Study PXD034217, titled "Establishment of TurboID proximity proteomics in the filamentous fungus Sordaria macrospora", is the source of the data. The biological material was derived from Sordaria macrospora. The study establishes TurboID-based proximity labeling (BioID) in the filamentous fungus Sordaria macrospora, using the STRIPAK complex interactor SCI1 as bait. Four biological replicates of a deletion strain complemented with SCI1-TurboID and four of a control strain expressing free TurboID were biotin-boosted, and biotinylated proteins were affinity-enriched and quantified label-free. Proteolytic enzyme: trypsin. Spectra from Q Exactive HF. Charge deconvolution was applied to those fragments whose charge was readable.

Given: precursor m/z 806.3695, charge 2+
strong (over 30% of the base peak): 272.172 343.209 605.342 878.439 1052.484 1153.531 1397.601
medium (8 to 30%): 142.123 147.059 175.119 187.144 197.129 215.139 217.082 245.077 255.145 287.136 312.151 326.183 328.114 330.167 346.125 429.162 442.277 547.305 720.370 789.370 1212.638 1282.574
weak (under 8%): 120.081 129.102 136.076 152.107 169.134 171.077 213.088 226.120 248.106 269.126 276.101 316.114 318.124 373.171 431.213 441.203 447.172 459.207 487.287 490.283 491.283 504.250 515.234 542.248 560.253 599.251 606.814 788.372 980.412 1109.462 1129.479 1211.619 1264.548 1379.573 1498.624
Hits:
1. LTDETC[Propionamide]ASDYVAPR, probability 0.75
Measured neutral mass: 1610.724 Da
Labelled peaks: Y immonium = 136.08 | y1 = 175.12 | a2 = 187.14 | b2-H2O = 197.13 | b2 = 215.14 | internal TD = 217.08 | internal DE = 245.08 | internal TC[Propionamide]-CO = 248.11 | y2-NH3 = 255.15 | y2 = 272.17 | internal TC[Propionamide] = 276.10 | y3-NH3 = 326.18 | internal TDE-H2O = 328.11 | b3 = 330.17 | y3 = 343.21 | internal TDE = 346.13 | y8-NH3 2+ = 431.21 | b4-H2O = 441.20 | y4 = 442.28 | internal TDET = 447.17 | b4 = 459.21 | b5-H2O = 542.25 | b5 = 560.25 | y5 = 605.34 | y6 = 720.37 | y8 = 878.44 | y9 = 1052.48 | y10 = 1153.53 | y11 = 1282.57 | y12 = 1397.60